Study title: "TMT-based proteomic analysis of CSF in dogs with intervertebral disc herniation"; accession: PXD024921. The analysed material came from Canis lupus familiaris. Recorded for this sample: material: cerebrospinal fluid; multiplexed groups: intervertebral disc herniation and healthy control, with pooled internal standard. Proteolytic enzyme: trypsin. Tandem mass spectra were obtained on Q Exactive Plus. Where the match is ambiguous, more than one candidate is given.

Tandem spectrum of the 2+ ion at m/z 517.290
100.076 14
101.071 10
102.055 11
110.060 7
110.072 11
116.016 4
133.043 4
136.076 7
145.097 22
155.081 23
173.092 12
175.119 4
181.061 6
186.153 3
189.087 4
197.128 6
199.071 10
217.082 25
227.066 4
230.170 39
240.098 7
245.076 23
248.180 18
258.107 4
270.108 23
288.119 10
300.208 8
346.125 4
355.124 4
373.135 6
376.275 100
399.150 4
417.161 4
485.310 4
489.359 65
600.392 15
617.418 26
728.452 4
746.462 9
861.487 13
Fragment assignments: 376.275 y1 +K(tmt), 489.359 y2 +L, 617.418 y3 +Q, 746.462 y4 +E, 861.487 y5 +D, 173.092 b2 +AT, 288.119 b3 +D, 417.161 b4 +E, 600.392 y3-17, 728.452 y4-18, 155.081 b2-18, 270.108 b3-18, 399.150 b4-18, 145.097 a2, 189.087 internal TD-28, 199.071 internal TD-18, 217.082 internal TD, 227.066 internal DE-18, 240.098 internal EQ-18, 245.076 internal DE, 258.107 internal EQ, 346.125 internal TDE, 355.124 internal DEQ-18, 373.135 internal DEQ, 101.071 imm Q, 102.055 imm E, 230.170 whole tag
Likeliest peptide: ATDEQLK(tmt), 99%
Molecular formula: C41[13C]4H77N10[15N]O16; Explained intensity: 83%; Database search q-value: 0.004; Taxon: Canis lupus; Residues whose order the peaks leave open: A1-T2